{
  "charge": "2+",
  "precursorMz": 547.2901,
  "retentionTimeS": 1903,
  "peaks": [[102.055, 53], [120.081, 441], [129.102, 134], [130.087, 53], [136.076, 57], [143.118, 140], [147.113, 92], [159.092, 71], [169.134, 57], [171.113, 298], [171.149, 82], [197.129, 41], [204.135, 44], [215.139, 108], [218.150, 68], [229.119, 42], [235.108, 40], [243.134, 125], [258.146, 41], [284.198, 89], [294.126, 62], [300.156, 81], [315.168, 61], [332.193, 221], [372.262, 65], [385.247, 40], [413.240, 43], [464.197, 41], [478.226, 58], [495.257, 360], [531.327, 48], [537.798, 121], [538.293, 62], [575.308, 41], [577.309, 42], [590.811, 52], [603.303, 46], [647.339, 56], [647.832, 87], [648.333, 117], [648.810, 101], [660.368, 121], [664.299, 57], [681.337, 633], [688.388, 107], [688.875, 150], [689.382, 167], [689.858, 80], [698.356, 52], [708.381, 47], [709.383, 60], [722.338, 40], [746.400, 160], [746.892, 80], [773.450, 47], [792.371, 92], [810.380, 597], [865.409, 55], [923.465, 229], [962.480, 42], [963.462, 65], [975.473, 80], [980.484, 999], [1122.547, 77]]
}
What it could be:
1. IGLEWYNAK (confidence 0.99)
PTMs: none
Precursor mass error: +4.8 ppm
Share of listed intensity explained: 61%
Cleavages seen: 8 of 8
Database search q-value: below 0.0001
From protein: Valine--tRNA ligase (valS, F0RAM1)
Position in protein: 613-621
Observed mass: 1092.566 Da
Order not fixed by the main ion series: none
Annotated peaks:
immonium E: 102.06
y1-H2O: 129.10
y1-NH3: 130.09
immonium Y: 136.08
a2: 143.12
y1: 147.11
immonium W: 159.09
b2: 171.11
int. LE-CO: 215.14
y2: 218.15
int. LE: 243.13
b3: 284.20
int. GLE: 300.16
y3-NH3: 315.17
y3: 332.19
a4: 385.25
b4: 413.24
int. WYN: 464.20
y4-NH3: 478.23
y4: 495.26
y5: 681.34
y6-H2O: 792.37
y6: 810.38
y7: 923.47
y8-H2O: 962.48
y8-NH3: 963.46
y8: 980.48

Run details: The study's record names Cellulophaga lytica and Pseudosulfitobacter pseudonitzschiae. Sample details: material: cells from agar colonies; medium: RMAR agar (1.2% agar). Protein digestion was performed with trypsin. Which instrument and fragmentation? Orbitrap Exploris 480 and HCD.